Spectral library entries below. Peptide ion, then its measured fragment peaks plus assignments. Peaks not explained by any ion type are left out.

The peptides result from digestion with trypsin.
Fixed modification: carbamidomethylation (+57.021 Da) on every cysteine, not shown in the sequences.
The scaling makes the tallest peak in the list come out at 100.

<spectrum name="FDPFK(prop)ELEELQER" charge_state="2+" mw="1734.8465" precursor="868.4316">
<x>429.250 432.221 545.307 615.321 671.374 674.349 688.856 691.349 728.377 737.383 794.898 803.398 820.398 859.418 916.476 933.470 1045.516 1229.635 1376.715</x>
<height>7 4 4 6 3 7 2 5 10 100 4 10 4 3 11 3 17 9 2</height>
<annotation>"int. PFK(prop)" "y3" "y4" "y9²⁺" "int. PFK(prop)EL" "y5" "y10²⁺" "b5" "y11-H2O²⁺" "y11²⁺" "y12²⁺" "y6" "b6" "precursor-H2O²⁺" "y7" "b7" "y8" "y9" "y10"</annotation>
</spectrum>
Conf.: 0.90

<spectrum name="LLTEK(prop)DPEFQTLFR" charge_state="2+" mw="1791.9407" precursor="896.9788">
<x>415.220 429.195 528.297 536.316 641.379 664.384 668.846 756.409 774.884 783.897 811.442 887.971 1037.545 1152.575 1336.684 1566.786</x>
<height>8 8 8 10 10 9 21 22 12 28 14 35 100 41 18 10</height>
<annotation>"int. TEK(prop)" "int. EK(prop)D" "int. LTEK(prop)" "y4" "b5" "y5" "y10²⁺" "b6" "y12-H2O²⁺" "y12²⁺" "y6" "precursor-H2O²⁺" "y8" "y9" "y10" "y12"</annotation>
</spectrum>
Conf.: 0.90